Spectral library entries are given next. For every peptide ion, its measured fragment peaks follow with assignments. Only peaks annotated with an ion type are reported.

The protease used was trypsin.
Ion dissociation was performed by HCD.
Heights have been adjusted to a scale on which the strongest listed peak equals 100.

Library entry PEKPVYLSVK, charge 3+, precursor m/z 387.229
(84.082, 73%) "imm K-NH3"
(86.097, 38%) "imm L/I"
(129.103, 100%) "y1-H2O"
(130.087, 55%) "y1-NH3"
(136.076, 71%) "imm Y"
(147.113, 61%) "y1"
(159.113, 18%) "SV-CO internal"
(169.134, 18%) "PV-CO internal"
(183.113, 4%) "LS-H2O internal"
(187.109, 4%) "SV internal"
(197.129, 5%) "PV internal"
(199.109, 19%) "a2"
(201.123, 5%) "LS internal"
(227.102, 17%) "b2"
(240.135, 19%) "EK-H2O internal"
(246.182, 16%) "y2"
(249.160, 14%) "YL-CO internal"
(258.145, 4%) "EK internal"
(277.155, 14%) "YL internal"
(333.214, 44%) "y3"
(346.178, 11%) "YLS-H2O internal"
(355.198, 13%) "b3"
(360.192, 4%) "PVY internal"
(364.187, 6%) "YLS internal"
(446.300, 31%) "y4"
(551.311, 4%) "b5"
(609.364, 21%) "y5"
(708.429, 4%) "y6"
(805.479, 15%) "y7"
Estimated probability: 99%